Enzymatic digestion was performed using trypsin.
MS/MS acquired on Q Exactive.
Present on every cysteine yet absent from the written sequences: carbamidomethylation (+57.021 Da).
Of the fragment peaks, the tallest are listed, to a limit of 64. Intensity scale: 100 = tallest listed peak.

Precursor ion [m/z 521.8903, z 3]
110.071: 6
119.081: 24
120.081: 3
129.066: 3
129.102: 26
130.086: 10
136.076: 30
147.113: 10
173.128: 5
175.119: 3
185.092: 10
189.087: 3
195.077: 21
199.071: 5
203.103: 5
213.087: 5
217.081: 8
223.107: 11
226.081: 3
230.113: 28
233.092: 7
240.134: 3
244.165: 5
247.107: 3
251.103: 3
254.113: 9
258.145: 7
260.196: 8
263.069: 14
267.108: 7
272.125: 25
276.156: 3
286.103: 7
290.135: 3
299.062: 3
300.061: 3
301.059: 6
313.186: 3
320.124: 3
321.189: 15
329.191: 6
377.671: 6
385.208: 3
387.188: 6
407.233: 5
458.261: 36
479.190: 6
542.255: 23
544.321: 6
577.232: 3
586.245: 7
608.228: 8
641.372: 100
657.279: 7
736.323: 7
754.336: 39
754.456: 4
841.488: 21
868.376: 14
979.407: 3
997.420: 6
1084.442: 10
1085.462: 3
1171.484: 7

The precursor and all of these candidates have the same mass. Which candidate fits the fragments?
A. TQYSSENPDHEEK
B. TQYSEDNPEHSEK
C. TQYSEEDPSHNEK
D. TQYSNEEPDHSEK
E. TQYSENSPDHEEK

Best fit: A
Looking at matched b and y ions, we get 13 for A, 6 for B, 6 for C, 6 for D and 11 for E.

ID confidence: 99%
Peaks accounted for: 110.071 [immonium H], 129.102 [y1-H2O], 130.086 [y1-NH3], 136.076 [immonium Y], 147.113 [y1], 203.103 [y3^2], 213.087 [b2-NH3], 230.113 [b2], 258.145 [y2-H2O], 276.156 [y2], 377.671 [y6^2], 387.188 [y3-H2O], 479.190 [int. PDHE], 542.255 [y4], 586.245 [y10^2], 608.228 [int. PDHEE], 657.279 [y5], 736.323 [y6-H2O], 754.336 [y6], 868.376 [y7], 979.407 [y8-H2O], 997.420 [y8], 1084.442 [y9], 1171.484 [y10]